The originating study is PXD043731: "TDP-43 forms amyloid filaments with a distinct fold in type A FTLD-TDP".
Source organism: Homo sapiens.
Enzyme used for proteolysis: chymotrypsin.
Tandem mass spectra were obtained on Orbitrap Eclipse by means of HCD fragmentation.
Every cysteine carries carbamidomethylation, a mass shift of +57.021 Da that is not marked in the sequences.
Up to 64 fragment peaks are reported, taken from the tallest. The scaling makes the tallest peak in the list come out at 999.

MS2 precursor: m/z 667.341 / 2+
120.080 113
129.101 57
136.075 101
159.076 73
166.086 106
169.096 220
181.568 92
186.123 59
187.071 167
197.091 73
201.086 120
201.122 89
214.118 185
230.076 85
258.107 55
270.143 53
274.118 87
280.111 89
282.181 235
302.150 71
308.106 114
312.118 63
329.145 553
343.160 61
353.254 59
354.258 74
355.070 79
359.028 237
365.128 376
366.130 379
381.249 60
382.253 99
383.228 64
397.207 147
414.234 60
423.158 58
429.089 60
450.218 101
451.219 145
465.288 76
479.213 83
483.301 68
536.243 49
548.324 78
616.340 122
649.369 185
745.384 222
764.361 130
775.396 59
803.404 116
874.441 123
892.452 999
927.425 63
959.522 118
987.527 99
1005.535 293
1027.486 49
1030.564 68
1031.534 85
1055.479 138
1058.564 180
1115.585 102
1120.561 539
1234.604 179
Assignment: VNDIFERIAGEA
P(correct): 0.99
Mods: none
Chemical formula: C58H92N16O20
Cleavages seen: 10 of 11
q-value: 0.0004
Neutral mass: 1332.667 Da
Specificity: one end was not made by the enzyme
Residues whose order the peaks leave open: E11-A12
Fragment ions:
616.340,y6
745.384,y7
892.452,y8
1005.535,y9
1120.561,y10
1234.604,y11
214.118,b2
329.145,b3
874.441,b7
987.527,b8
1058.564,b9
1115.585,b10
201.086,y2-H2O
258.107,y3-H2O
197.091,b2-NH3
312.118,b3-NH3
186.123,a2
1030.564,a9
159.076,int(GE-CO)
187.071,int(GE)
230.076,int(ND)
343.160,int(NDI)
120.080,Imm-F